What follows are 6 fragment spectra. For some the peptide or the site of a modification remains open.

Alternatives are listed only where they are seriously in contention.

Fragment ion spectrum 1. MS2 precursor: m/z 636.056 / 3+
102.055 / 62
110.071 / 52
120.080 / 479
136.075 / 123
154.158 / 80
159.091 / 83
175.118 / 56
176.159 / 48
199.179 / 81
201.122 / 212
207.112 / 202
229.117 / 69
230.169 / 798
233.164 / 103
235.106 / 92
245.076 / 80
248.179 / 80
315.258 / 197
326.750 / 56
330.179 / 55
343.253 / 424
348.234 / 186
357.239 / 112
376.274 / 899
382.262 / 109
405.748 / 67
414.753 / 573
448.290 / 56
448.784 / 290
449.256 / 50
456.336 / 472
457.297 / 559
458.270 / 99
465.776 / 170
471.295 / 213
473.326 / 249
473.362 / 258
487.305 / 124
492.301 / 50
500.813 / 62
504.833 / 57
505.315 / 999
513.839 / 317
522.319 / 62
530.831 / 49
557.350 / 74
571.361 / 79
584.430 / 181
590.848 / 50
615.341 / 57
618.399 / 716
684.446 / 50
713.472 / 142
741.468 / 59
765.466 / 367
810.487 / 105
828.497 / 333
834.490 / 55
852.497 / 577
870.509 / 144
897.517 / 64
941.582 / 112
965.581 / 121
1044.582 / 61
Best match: ILK(tmt)EDILSFLEK(tmt), probability 99%
Monoisotopic mass: 1905.1592 Da | Intensity explained: 62%
Assigned peaks: 102.055 = immonium E | 120.080 = immonium F | 199.179 = a2 | 201.122 = int(LS) | 207.112 = int(SF-28) | 229.117 = int(DI) | 230.169 = tag ion | 235.106 = int(SF) | 245.076 = int(ED) | 348.234 = b4-18^2 | 357.239 = b4^2 | 376.274 = y1 | 405.748 = b5-18^2 | 414.753 = b5^2 | 471.295 = b6^2 | 487.305 = y2-18 | 505.315 = y2 | 530.831 = y7-18^2 | 584.430 = b3 | 618.399 = y3 | 713.472 = b4 | 765.466 = y4 | 810.487 = b5-18 | 828.497 = b5 | 834.490 = y5-18 | 852.497 = y5 | 941.582 = b6 | 965.581 = y6

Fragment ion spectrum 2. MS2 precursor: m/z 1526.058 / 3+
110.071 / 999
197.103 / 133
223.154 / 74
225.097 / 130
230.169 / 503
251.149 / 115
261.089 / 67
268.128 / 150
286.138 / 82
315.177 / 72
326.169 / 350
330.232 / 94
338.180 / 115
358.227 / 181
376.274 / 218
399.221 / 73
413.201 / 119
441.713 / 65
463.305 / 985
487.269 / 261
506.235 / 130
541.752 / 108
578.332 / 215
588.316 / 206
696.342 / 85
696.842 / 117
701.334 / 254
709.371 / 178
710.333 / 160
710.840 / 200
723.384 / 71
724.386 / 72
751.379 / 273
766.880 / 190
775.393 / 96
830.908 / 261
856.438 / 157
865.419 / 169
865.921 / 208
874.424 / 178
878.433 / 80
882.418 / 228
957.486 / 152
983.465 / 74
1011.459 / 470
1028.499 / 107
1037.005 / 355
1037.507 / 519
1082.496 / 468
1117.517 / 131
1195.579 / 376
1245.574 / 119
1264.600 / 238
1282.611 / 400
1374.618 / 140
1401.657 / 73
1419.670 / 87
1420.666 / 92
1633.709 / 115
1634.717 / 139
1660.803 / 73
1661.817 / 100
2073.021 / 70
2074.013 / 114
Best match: (tmt)-QETYMEALSHLQSPLDPSTLLEEVC(cam)VEQC(cam)TFMDSK(tmt) picked at isotope +2, probability 99%
Monoisotopic mass: 4573.1778 Da | Intensity explained: 94%
Assigned peaks: 110.071 = immonium H | 197.103 = int(SH-28) | 223.154 = y2-18^2 | 225.097 = int(SH) | 230.169 = tag ion | 251.149 = int(HL) | 261.089 = int(ME) | 268.128 = int(PST-18) | 286.138 = int(PST) | 326.169 = int(PLD) | 330.232 = a1 | 338.180 = int(LSH) | 358.227 = b1 | 376.274 = y1 | 399.221 = int(PSTL) | 413.201 = int(SPLD) | 463.305 = y2 | 487.269 = b2 | 578.332 = y3 | 588.316 = b3 | 701.334 = b10-18^2 | 709.371 = y4 | 710.333 = b10^2 | 710.840 = b10^2 M+1 | 723.384 = a4 | 724.386 = a4 M+1 | 751.379 = b4 | 766.880 = b11^2 | 830.908 = b12^2 | 856.438 = y5 | 865.419 = b13-18^2 | 865.921 = b13-18^2 M+1 | 874.424 = b13^2 | 882.418 = b5 | 957.486 = y6 | 983.465 = a6 | 1011.459 = b6 | 1028.499 = b16-17^2 | 1037.005 = b16^2 | 1037.507 = b16^2 M+1 | 1082.496 = b7 | 1117.517 = y7 | 1195.579 = b8 | 1245.574 = y8 | 1264.600 = b9-18 | 1282.611 = b9 | 1374.618 = y9 | 1401.657 = b10-18 | 1419.670 = b10 | 1420.666 = b10 M+1 | 1633.709 = y11 | 1634.717 = y11 M+1 | 1660.803 = b12 | 1661.817 = b12 M+1 | 2073.021 = b16 | 2074.013 = b16 M+1

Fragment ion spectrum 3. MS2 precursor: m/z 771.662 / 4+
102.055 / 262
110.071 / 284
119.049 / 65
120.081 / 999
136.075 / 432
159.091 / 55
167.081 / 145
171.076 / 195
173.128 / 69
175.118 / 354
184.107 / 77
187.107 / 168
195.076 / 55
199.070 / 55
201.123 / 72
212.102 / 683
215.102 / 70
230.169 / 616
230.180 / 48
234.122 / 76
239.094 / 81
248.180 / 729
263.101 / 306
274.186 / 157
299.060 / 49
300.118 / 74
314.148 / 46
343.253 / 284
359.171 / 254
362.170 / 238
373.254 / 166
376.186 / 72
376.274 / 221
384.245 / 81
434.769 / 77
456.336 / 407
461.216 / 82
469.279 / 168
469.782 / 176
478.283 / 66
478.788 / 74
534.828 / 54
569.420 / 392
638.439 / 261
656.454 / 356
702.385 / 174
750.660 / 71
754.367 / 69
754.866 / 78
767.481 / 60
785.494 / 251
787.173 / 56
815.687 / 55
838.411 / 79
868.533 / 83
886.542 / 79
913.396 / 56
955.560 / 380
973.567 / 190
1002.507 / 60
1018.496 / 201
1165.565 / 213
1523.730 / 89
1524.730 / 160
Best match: (tmt)-LILSETSIFDVLPNFFYH(ox)SNQVVR, probability 75%
Assigned peaks: 102.055 = immonium E | 110.071 = immonium H | 120.081 = immonium F | 136.075 = immonium Y | 173.128 = int(LS-28) | 175.118 = y1 | 184.107 = int(PN-28) | 187.107 = int(DV-28) | 201.123 = int(LS) | 212.102 = int(PN) | 215.102 = int(DV) | 230.169 = tag ion | 263.101 = int(FD) | 274.186 = y2 | 343.253 = b1 | 359.171 = int(PNF) | 362.170 = int(FDV) | 373.254 = y3 | 376.186 = int(IFD) | 456.336 = b2 | 569.420 = b3 | 638.439 = b4-18 | 656.454 = b4 | 702.385 = y6 | 767.481 = b5-18 | 785.494 = b5 | 838.411 = y7-17 | 868.533 = b6-18 | 886.542 = b6 | 955.560 = b7-18 | 973.567 = b7 | 1018.496 = y8 | 1165.565 = y9 | 1523.730 = y12 | 1524.730 = y12 M+1

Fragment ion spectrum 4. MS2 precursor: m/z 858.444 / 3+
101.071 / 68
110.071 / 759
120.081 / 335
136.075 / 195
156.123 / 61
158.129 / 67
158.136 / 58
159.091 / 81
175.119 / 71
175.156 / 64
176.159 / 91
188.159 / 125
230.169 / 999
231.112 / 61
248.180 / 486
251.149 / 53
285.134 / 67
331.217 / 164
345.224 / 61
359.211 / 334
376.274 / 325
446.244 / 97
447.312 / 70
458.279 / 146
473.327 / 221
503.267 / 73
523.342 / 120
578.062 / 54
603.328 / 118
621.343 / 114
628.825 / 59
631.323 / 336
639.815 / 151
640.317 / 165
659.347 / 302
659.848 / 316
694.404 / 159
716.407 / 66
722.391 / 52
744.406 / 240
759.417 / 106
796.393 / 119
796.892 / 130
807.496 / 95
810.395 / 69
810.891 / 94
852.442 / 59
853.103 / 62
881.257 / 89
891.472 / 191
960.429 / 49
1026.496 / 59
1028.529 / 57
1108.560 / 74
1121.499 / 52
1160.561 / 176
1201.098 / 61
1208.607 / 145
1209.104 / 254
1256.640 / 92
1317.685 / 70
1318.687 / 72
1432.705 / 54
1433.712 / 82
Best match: unidentified

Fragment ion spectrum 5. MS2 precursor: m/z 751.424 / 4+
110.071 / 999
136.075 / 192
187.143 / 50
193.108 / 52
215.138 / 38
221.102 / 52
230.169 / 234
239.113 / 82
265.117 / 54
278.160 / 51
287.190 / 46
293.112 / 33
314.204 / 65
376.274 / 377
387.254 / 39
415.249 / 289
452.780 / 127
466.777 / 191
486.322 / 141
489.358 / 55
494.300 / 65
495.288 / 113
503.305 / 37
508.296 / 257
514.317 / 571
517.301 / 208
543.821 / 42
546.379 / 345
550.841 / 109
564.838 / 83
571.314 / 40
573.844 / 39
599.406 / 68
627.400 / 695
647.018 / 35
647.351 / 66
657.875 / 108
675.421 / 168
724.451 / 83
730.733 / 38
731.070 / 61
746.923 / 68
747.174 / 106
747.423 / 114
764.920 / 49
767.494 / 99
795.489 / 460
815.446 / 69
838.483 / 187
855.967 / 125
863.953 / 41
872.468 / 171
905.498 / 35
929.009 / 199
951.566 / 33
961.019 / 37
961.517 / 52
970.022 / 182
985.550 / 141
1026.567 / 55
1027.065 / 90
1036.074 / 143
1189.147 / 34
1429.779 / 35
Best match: (tmt)-GQVLPAHTLLNTVDVELIYEGIK(tmt) + a sodium ion in place of a proton (+21.982 Da) (site open), probability 90%
Assigned peaks: 110.071 = immonium H | 136.075 = immonium Y | 187.143 = int(TL-28) | 215.138 = int(TL) | 221.102 = int(HT-18) | 230.169 = tag ion | 239.113 = int(HT) | 265.117 = int(E(na)L) | 287.190 = b1 | 293.112 = int(YE) | 376.274 = y1 | 387.254 = a2 | 415.249 = b2 | 466.777 = b7^2 | 486.322 = a3 | 489.358 = y2 | 508.296 = b8-18^2 | 514.317 = b3 | 517.301 = b8^2 | 546.379 = y3 | 564.838 = b9-18^2 | 573.844 = b9^2 | 599.406 = a4 | 627.400 = b4 | 657.875 = y9^2 | 675.421 = y4 | 724.451 = b5 | 746.923 = p-18^4 | 747.174 = p-17^4 | 747.423 = p-17^4 M+1 | 764.920 = y11^2 | 767.494 = a6 | 795.489 = b6 | 815.446 = y12^2 | 838.483 = y5 | 863.953 = y13-17^2 | 872.468 = y13^2 | 929.009 = y14^2 | 951.566 = y6 | 961.019 = b16-18^2 | 961.517 = b16-17^2 | 970.022 = b16^2 | 985.550 = y15^2 | 1026.567 = b17^2 | 1027.065 = y16-18^2 | 1036.074 = y16^2 | 1429.779 = y10

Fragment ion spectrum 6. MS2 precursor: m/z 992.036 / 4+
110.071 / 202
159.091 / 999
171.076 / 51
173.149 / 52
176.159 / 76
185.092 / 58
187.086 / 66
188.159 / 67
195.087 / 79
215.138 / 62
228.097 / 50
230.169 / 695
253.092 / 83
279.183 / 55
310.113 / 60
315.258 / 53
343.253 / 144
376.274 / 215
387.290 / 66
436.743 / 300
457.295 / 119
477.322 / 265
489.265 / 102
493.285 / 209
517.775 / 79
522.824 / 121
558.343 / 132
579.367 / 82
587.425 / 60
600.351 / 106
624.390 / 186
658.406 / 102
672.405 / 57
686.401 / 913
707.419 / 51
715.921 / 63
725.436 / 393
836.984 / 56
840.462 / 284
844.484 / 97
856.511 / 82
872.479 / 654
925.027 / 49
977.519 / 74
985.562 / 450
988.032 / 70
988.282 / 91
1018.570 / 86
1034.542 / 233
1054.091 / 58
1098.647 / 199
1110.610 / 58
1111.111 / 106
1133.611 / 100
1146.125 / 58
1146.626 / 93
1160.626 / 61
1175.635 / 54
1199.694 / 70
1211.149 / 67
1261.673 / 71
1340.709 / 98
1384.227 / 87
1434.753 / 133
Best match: no confident match

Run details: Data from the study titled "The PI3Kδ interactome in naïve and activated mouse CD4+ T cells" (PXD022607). The biological material was derived from Mus musculus. Sample details: material: CD4+ T cell blasts; extract: streptavidin affinity purification; mixed: p110δ-AviTag vs control pull-down, unstimulated vs TCR-stimulated. Proteins were cut into peptides with trypsin. The fragmentation method was HCD, and the measurements were made on Q Exactive Plus.